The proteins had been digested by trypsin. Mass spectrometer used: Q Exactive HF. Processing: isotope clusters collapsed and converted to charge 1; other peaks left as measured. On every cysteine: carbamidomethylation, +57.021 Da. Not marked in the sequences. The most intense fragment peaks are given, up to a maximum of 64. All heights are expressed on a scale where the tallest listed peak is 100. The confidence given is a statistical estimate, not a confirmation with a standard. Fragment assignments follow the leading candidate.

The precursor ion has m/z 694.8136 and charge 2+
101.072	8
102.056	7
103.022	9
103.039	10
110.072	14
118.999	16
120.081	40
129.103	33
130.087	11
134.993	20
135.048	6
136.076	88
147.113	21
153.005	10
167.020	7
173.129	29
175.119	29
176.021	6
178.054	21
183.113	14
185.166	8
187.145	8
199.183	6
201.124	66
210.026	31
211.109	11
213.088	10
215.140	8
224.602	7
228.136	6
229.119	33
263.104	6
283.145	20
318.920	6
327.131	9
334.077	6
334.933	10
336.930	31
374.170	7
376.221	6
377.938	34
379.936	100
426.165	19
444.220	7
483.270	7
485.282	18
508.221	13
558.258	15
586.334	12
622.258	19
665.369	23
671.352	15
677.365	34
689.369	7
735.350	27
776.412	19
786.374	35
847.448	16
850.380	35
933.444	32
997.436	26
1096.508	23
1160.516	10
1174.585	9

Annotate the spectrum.
175.119 is y1 +R; 508.221 is y4 +GEM(ox); 622.258 is y5 +N; 735.350 is y6 +L; 850.380 is y7 +D; 997.436 is y8 +F; 1160.516 is y9 +Y; 229.119 is b2 +EV; 444.220 is y4-CH4SO; 671.352 is y6-CH4SO; 786.374 is y7-CH4SO; 933.444 is y8-CH4SO; 1096.508 is y9-CH4SO; 211.109 is b2-H2O; 374.170 is b3-H2O; 102.056 is a1; 201.124 is a2; 426.165 is internal YFD; 120.081 is immonium F; 136.076 is immonium Y

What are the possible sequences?
EVYFDLNGEM(ox)R, probability 0.99

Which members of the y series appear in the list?
y1, y4, y5, y6, y7, y8 and y9.

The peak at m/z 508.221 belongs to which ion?
m/z 508.221 = y4; the last 4 residues (GEMR), charge 1+.

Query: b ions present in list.
b2.

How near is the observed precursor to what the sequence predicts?
m/z calculated: 694.8112. Resulting error: +3.5 ppm.